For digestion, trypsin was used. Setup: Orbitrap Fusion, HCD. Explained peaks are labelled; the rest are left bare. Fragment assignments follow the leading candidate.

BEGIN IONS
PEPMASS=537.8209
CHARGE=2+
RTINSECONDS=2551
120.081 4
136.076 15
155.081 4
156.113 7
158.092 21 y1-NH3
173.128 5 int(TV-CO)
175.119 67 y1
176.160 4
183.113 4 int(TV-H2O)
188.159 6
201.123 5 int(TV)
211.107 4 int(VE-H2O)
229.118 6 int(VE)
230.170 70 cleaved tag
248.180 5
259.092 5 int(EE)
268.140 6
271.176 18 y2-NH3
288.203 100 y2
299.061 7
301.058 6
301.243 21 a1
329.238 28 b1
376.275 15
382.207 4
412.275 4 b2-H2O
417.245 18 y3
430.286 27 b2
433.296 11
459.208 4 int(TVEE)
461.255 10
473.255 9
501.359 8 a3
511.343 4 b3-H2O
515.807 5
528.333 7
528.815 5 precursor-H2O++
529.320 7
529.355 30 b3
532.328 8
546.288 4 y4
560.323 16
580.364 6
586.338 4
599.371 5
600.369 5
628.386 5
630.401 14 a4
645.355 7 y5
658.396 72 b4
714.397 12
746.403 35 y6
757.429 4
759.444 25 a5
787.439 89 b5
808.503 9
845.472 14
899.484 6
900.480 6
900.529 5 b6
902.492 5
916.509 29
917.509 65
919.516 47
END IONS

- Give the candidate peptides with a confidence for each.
  [+229.1629]-VTVEELR
How sure: 0.99

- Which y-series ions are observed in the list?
  y1, y2, y3, y4, y5 and y6.

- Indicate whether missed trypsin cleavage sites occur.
  Count: 0.

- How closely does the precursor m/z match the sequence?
  The calculated m/z is 537.8215, so the error is -1.0 ppm.